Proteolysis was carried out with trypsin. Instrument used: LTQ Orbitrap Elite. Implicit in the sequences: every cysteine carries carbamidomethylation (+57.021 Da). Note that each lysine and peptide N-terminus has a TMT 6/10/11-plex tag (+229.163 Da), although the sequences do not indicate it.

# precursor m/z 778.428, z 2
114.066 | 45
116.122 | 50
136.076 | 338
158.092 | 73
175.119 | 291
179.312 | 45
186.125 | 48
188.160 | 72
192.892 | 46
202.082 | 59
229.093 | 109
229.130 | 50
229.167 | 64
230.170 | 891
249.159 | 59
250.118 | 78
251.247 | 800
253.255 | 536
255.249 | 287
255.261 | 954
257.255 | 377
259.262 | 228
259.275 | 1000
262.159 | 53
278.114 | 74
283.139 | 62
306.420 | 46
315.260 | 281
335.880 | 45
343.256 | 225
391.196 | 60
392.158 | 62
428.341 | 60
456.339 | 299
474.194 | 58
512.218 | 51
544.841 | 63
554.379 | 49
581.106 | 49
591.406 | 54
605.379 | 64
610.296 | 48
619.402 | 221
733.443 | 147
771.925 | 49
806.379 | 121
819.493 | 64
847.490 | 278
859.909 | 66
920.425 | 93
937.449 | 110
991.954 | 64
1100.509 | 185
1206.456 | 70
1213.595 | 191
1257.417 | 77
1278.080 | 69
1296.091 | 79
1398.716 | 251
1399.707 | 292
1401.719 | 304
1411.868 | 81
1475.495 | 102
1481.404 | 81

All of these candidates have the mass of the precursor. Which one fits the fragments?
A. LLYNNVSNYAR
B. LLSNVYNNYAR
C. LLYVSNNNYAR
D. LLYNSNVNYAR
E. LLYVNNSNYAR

LLYNNVSNYAR, candidate A. Ion matches (b and y): 10 for A, 5 for B, 7 for C, 8 for D and 8 for E.

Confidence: 99%
Labelled peaks: 136.076 imm(Y), 158.092 y1-NH3+, 175.119 y1+, 229.130 y2-NH3+, 230.170 tag ion, 315.260 a1+, 343.256 b1+, 391.196 internal LYN, 392.158 internal YNN, 428.341 a2+, 456.339 b2+, 591.406 a3+, 610.296 y5+, 619.402 b3+, 733.443 b4+, 806.379 y7-NH3+, 819.493 a5+, 847.490 b5+, 920.425 y8-NH3+, 937.449 y8+, 1100.509 y9+, 1213.595 y10+